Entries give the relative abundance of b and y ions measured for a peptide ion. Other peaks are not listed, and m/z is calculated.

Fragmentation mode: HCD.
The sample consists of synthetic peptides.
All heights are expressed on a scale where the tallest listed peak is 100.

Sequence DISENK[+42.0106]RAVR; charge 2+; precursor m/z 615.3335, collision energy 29
175.12	19	y1
229.12	8	b2
274.19	2	y2
316.15	2	b3
336.22	2	y5(2+)
345.22	5	y3
393.24	15	y6(2+)
457.76	1	y7(2+)
501.28	7	y8(2+)
557.82	100	y9(2+)
885.44	2	b7
1055.55	11	b9

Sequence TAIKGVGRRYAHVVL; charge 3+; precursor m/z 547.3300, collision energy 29
132.10	9	y1
173.09	19	b2
231.17	20	y2
286.18	2	b3
587.35	2	b11(2+)
613.86	32	y11(2+)
655.88	88	b12(2+)
677.91	55	y12(2+)
705.41	100	b13(2+)
734.45	62	y13(2+)
754.94	24	b14(2+)
769.97	8	y14(2+)

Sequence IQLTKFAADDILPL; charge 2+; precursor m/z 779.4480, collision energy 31
229.15	100	y2
242.15	6	b2
342.24	5	y3
355.23	2	b3
456.28	2	b4
552.29	8	b10(2+)
584.38	1	b5
731.45	3	b6
802.48	3	b7
873.52	2	b8
988.55	2	b9
1103.57	11	b10
1216.66	10	b11
1329.74	11	b12